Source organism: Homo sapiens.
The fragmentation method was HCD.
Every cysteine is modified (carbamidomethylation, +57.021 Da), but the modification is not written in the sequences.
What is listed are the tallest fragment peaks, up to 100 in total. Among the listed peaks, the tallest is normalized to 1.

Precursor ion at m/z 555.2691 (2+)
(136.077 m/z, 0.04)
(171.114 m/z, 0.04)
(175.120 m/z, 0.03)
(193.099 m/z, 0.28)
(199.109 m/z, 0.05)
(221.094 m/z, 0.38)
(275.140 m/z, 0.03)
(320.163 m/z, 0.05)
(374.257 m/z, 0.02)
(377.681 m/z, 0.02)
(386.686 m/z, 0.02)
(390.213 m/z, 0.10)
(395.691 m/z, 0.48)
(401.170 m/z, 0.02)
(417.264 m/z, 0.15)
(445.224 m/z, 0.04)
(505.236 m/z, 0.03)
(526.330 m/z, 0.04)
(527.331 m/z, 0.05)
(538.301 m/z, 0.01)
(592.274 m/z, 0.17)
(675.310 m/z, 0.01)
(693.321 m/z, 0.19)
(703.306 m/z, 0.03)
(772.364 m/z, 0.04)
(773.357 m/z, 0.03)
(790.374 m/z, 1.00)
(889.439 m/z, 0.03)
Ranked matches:
1) GYVPTSDSQR	confident
Modified residues: none
Precursor error: +7.9 ppm
Taxon: Homo sapiens
Observed mass: 1108.524 Da
Residues the ladder does not order: G1-Y2, S8-Q9
Assigned peaks: 175.12 is y1 | 390.21 is y3 | 505.24 is y4 | 592.27 is y5 | 693.32 is y6 | 790.37 is y7 | 395.69 is y7(2+) | 889.44 is y8 | 445.22 is y8(2+) | 221.09 is b2 | 320.16 is b3 | 675.31 is y6-H2O | 772.36 is y7-H2O | 386.69 is y7-H2O(2+) | 193.10 is a2 | 171.11 is int. PT-CO | 199.11 is int. PT | 401.17 is int. PTSD | 136.08 is Y immonium